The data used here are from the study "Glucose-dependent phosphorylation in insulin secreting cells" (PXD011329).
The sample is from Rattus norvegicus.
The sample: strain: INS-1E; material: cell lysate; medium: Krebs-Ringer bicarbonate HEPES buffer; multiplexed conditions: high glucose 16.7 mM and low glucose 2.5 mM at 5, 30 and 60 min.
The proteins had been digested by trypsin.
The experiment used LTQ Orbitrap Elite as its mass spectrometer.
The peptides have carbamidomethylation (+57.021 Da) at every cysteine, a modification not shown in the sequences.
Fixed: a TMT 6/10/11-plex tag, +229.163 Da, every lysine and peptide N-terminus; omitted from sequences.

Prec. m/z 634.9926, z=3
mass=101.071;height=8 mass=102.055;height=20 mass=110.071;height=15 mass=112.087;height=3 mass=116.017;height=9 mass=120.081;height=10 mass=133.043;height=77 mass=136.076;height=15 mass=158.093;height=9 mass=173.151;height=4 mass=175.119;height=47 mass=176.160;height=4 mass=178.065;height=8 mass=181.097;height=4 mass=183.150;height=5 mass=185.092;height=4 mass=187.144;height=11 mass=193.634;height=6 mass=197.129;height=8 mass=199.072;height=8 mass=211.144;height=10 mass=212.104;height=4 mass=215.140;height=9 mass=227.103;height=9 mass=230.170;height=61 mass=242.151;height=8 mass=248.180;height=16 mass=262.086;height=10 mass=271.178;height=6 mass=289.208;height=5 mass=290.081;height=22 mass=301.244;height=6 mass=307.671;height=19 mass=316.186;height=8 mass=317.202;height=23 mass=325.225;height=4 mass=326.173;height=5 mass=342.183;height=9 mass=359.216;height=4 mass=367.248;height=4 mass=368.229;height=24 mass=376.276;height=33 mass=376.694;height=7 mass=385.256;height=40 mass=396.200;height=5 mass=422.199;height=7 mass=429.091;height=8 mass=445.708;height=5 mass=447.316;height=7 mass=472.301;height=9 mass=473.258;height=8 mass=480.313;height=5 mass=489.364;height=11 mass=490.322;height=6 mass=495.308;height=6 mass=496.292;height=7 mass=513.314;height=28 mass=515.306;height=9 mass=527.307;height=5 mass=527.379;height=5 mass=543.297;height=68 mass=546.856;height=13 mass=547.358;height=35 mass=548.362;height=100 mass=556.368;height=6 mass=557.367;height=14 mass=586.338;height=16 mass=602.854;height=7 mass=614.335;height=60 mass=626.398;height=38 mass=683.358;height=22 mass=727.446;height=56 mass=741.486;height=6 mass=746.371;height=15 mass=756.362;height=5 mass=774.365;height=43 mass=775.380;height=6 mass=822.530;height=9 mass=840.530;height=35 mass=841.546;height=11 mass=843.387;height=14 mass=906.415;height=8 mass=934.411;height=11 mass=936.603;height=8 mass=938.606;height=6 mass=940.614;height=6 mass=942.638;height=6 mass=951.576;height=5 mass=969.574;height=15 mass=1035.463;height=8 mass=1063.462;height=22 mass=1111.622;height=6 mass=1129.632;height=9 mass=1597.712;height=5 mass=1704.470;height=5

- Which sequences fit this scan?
  SPEACCELTLQPLR
Estimated probability: 99%
Competing matches: nothing close

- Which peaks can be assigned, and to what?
  101.071 -> Imm-Q; 102.055 -> Imm-E; 112.087 -> Imm-R-NH3; 133.043 -> Imm-C(cam); 158.093 -> y1-NH3; 175.119 -> y1; 230.170 -> tag ion; 271.178 -> y2-NH3; 289.208 -> a1; 317.202 -> b1; 367.248 -> y3-H2O; 368.229 -> y3-NH3; 385.256 -> y3; 496.292 -> y4-NH3; 513.314 -> y4; 515.306 -> a3; 543.297 -> b3; 586.338 -> a4; 614.335 -> b4; 626.398 -> y5; 727.446 -> y6; 746.371 -> a5; 774.365 -> b5; 840.530 -> y7; 969.574 -> y8

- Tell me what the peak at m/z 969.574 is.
  Assignment for m/z 969.574: y8, i.e. the last 8 residues (ELTLQPLR), charge 1+.

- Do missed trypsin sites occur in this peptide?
  There are none.